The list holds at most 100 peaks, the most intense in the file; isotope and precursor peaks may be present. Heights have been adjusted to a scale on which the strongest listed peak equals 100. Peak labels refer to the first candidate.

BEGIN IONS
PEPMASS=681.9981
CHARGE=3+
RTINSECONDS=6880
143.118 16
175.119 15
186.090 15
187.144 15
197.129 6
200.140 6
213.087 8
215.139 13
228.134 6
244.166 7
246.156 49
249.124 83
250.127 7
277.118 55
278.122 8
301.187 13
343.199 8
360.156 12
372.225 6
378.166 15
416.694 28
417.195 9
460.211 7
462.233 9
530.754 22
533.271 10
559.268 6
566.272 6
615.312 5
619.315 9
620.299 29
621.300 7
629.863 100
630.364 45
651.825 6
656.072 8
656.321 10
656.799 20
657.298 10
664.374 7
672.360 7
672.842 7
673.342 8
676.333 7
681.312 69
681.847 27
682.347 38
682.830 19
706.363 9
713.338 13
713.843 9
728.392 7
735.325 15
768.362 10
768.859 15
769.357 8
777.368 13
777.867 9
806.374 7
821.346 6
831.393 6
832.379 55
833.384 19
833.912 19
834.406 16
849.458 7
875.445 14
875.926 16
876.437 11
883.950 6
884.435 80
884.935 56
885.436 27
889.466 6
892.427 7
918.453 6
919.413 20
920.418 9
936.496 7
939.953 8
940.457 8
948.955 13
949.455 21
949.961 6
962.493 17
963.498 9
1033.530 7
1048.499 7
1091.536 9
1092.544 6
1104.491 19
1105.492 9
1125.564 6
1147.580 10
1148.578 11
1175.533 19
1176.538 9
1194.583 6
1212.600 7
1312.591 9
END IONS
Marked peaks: 175.119 (y1 +R) | 246.156 (y2 +A) | 462.233 (y4 +TN[+0.9840]) | 533.271 (y5 +A) | 620.299 (y6 +S) | 735.325 (y7 +D) | 832.379 (y8 +P) | 416.694 (y8(2+)) | 919.413 (y9 +S) | 460.211 (y9(2+)) | 1104.491 (y11 +GQ) | 1175.533 (y12 +A) | 1312.591 (y13 +H) | 656.799 (y13(2+)) | 713.338 (y14(2+) +L) | 777.368 (y15(2+) +Q) | 833.912 (y16(2+) +L) | 884.435 (y17(2+) +T) | 948.955 (y18(2+) +E) | 277.118 (b2 +FE) | 378.166 (b3 +T) | 619.315 (b5 +LQ) | 1125.564 (b10) | 1212.600 (b11 +S) | 768.362 (y15-H2O(2+)) | 768.859 (y15-NH3(2+)) | 875.926 (y17-NH3(2+)) | 939.953 (y18-H2O(2+)) | 360.156 (b3-H2O) | 1194.583 (b11-H2O) | 249.124 (a2) | 187.144 (int(TL-CO)) | 197.129 (int(TL-H2O)) | 213.087 (int(PD)) | 215.139 (int(TL)) | 343.199 (int(TLQ)) | 250.127 (a2+i) | 278.122 (b2+i) | 417.195 (y8(2+)+i) | 621.300 (y6+i) | 657.298 (y13(2+)+i) | 713.843 (y14(2+)+i) | 769.357 (y15-NH3(2+)+i) | 777.867 (y15(2+)+i) | 833.384 (y8+i) | 834.406 (y16(2+)+i) | 884.935 (y17(2+)+i) | 885.436 (y17(2+)+2i) | 920.418 (y9+i) | 940.457 (y18-H2O(2+)+i) | 949.455 (y18(2+)+i) | 949.961 (y18(2+)+2i) | 1105.492 (y11+i) | 1176.538 (y12+i)
Top hit: FETLQLHAGQSPDSATN[+0.9840]AR (confidence 99%)
Chemical formula: C86H134N26O32 | Monoisotopic mass: 2042.9657 Da | Explained intensity: 61% | Bonds covered: 16 of 18 | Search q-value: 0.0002 | Order taken from the database: G9-Q10, T16-N17

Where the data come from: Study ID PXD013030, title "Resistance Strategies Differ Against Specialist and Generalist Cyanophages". Experimental condition: organism: Synechococcus; treatment: cyanophage infection. The sample was digested using trypsin. Note that the data were acquired on Q Exactive with HCD fragmentation.